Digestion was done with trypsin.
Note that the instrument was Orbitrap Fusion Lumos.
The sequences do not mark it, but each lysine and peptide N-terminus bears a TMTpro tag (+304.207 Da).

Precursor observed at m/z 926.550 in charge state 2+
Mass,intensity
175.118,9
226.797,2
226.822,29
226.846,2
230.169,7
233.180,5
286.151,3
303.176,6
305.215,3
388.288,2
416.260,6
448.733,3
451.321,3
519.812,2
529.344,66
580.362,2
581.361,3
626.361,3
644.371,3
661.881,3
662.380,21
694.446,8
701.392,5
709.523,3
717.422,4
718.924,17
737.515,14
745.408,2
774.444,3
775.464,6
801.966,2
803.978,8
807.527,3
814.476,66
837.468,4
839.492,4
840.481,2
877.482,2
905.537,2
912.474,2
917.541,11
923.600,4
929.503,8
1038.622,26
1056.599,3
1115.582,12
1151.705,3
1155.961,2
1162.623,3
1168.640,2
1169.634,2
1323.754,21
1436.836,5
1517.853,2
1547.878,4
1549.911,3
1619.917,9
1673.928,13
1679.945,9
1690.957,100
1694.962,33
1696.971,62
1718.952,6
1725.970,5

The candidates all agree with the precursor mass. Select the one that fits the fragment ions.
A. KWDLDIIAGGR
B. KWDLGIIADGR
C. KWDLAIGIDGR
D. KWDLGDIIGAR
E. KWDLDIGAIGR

(D)
b and y ions matched: 10 for A, 11 for B, 10 for C, 21 for D and 13 for E.

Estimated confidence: 99%
Fragment annotation:
y1 175.118
y3-NH3 286.151
y3 303.176
intact tag 305.215
y4 416.260
y5 529.344
y6-H2O 626.361
y6 644.371
b6++ 662.380
y7 701.392
a1 709.523
b7++ 718.924
b1 737.515
b8++ 775.464
b9++ 803.978
y8 814.476
b10++ 839.492
y9-NH3 912.474
precursor-H2O++ 917.541
b2 923.600
y9 929.503
b3 1038.622
y10 1115.582
b4 1151.705
b6 1323.754
b7 1436.836
b8 1549.911